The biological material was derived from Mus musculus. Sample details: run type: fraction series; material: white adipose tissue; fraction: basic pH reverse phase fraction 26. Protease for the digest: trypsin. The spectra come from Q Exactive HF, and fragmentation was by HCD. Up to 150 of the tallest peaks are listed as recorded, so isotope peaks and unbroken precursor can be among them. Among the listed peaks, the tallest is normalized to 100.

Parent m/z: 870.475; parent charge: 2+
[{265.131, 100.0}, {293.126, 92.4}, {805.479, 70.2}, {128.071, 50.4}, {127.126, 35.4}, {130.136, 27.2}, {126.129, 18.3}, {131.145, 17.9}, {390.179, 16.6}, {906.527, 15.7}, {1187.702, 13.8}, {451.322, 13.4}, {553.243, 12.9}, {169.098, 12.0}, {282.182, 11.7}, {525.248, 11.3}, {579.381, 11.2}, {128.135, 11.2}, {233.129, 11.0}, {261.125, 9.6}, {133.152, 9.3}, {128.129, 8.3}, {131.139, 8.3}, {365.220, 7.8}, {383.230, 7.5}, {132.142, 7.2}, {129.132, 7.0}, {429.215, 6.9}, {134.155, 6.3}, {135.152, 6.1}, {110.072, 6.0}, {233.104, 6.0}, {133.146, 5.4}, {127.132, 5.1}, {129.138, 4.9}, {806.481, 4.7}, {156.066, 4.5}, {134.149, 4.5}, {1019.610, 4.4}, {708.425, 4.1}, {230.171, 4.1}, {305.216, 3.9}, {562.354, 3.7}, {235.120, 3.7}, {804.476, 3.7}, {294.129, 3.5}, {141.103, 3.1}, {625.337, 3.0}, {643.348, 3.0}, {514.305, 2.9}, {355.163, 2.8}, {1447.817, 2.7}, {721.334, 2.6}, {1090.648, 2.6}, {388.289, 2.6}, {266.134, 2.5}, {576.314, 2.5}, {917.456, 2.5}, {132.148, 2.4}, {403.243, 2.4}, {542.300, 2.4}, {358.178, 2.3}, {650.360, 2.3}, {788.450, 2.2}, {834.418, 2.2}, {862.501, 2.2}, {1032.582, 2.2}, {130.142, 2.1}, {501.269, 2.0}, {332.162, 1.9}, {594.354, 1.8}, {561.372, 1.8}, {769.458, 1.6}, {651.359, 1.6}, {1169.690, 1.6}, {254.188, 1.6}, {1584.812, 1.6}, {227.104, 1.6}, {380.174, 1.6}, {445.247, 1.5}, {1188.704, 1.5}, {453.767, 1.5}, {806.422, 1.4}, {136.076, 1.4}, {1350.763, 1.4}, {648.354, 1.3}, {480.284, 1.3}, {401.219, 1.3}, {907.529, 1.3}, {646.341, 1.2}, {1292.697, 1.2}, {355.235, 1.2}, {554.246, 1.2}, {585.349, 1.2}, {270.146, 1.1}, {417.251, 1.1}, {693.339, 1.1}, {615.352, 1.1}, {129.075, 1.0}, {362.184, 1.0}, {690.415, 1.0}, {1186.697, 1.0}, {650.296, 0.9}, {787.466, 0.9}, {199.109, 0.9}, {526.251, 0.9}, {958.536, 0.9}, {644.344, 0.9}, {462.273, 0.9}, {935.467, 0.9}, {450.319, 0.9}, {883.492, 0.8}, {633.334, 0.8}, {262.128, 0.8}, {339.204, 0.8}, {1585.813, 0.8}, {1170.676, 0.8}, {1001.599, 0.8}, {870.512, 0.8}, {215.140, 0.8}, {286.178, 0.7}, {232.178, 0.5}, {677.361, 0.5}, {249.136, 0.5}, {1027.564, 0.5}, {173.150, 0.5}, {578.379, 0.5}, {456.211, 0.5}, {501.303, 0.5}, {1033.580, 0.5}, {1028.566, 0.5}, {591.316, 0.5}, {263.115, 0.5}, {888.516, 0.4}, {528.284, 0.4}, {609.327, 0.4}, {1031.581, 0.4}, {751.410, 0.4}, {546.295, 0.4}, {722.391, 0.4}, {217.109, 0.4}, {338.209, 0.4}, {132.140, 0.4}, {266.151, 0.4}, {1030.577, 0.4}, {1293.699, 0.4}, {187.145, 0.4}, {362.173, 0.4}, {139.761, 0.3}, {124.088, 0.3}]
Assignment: [Acetyl]-SYPYPALTPEQK[TMTpro]
Conf.: high, 90%
Modified residues: acetylation on the N-terminus and a TMTpro tag on K12
Elemental formula: C75[13C]7H123N15[15N]2O24
Matched intensity: 48%
Backbone bonds with an ion: 10 of 11
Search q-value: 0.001
Protein match: Fructose-bisphosphate aldolase (Aldoart2, A6ZI47)
Taxon: Mus musculus
Observed mass: 1738.935 Da
Residues the ladder does not order: S1-Y2
Annotation: 451.322 = y1 | 579.381 = y2 | 708.425 = y3 | 805.479 = y4 | 906.527 = y5 | 1019.610 = y6 | 1090.648 = y7 | 1187.702 = y8 | 594.354 = y8++ | 1350.763 = y9 | 1447.817 = y10 | 561.372 = y2-H2O | 562.354 = y2-NH3 | 690.415 = y3-H2O | 787.466 = y4-H2O | 788.450 = y4-NH3 | 888.516 = y5-H2O | 1001.599 = y6-H2O | 501.303 = y6-H2O++ | 1169.690 = y8-H2O | 1170.676 = y8-NH3 | 585.349 = y8-H2O++ | 362.173 = a3 | 282.182 = int. PAL | 286.178 = int. ALT | 332.162 = int. YPA | 355.163 = int. PEQ | 358.178 = int. PYP | 383.230 = int. PALT | 429.215 = int. PYPA | 445.247 = int. YPAL | 456.211 = int. TPEQ | 480.284 = int. PALTP | 542.300 = int. PYPAL | 609.327 = int. PALTPE | 643.348 = int. PYPALT | 136.076 = imm(Y) | 305.216 = tag ion | 126.129 = reporter | 127.126 = reporter | 127.132 = reporter | 128.129 = reporter | 128.135 = reporter | 129.132 = reporter | 129.138 = reporter | 130.136 = reporter | 130.142 = reporter | 131.139 = reporter | 131.145 = reporter | 132.140 = reporter | 132.142 = reporter | 132.148 = reporter | 133.146 = reporter | 133.152 = reporter | 134.149 = reporter | 134.155 = reporter | 135.152 = reporter | 806.481 = y4 13C | 907.529 = y5 13C | 1188.704 = y8 13C